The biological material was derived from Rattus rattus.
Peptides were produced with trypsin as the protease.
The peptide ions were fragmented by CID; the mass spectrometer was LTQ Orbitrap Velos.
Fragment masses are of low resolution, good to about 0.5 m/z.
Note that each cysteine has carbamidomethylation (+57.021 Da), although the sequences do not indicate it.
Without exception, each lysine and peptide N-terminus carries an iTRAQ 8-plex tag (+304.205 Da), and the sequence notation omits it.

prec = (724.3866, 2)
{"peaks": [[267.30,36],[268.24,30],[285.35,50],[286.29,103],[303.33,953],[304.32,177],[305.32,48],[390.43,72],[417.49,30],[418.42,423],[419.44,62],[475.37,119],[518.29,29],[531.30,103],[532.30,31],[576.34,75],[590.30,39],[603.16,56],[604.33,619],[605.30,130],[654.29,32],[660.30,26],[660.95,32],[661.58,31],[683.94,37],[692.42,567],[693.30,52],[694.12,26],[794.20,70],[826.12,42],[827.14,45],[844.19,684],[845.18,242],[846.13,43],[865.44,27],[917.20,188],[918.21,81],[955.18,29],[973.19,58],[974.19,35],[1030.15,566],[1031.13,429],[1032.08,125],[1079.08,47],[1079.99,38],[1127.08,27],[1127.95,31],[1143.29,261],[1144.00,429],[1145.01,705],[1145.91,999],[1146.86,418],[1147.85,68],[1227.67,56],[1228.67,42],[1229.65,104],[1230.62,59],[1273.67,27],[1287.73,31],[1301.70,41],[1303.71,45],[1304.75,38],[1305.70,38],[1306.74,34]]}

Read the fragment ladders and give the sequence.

Neutral precursor mass: 1446.759 Da, from m/z 724.3866 at charge 2+.

y ions, from the C-terminus, starting at water plus a proton (19.018):
y2 303.33: +284.31 = a gap consistent with F + H, or H + M(+15.99), or Q + R
y4 531.30: +227.97 = a gap consistent with D + L/I, or E + V, or M + P, or N + N
y5 660.30: +129.00 = E
y7 844.19: +183.89 = a gap consistent with A + L/I, or P + S
y? 1030.15: +185.96 = a gap consistent with W, or A + D, or E + G, or S + V
Last y ion to MH+: 417.62 = L/I with the terminal +304.21

In the b series, reading runs from the N-terminus and begins at a proton (1.007):
b2 475.37: +474.36 = a gap consistent with A + V, or G + L/I, after taking off the terminal +304.21
b3 604.33: +128.96 = E
b? 917.20: +312.87 = an unread stretch
b? 1273.67: +356.47 = an unread stretch
MH+ - H2O - last b ion: 156.09 = R

Between the cleavages of b 475.37 and y 1030.15, by the precursor mass: 56.75 = G
Between the cleavages of b 1273.67 and y 303.33, by the precursor mass: 128.23 = Q

Sequence with mass gaps: LGE[gap 183.89]E[gap 227.97]QR. Each L may be isoleucine.

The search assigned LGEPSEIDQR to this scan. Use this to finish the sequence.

183.89: PS, 184.085 by calculation
227.97: ID, 228.111 by calculation
Its calculated mass is 1446.762 Da, and the precursor gives 1446.759.

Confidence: 99%
Ions assigned: 286.29 y2-NH3, 303.33 y2, 390.43 a1, 418.42 b1 or y3, 475.37 b2, 531.30 y4, 532.30 y4 iso1, 576.34 a3, 604.33 b3, 605.30 b3 iso1, 660.30 y5, 844.19 y7, 845.18 y7 iso1, 917.20 b6, 918.21 b6 iso1, 1030.15 y9, 1031.13 y9 iso1, 1273.67 b9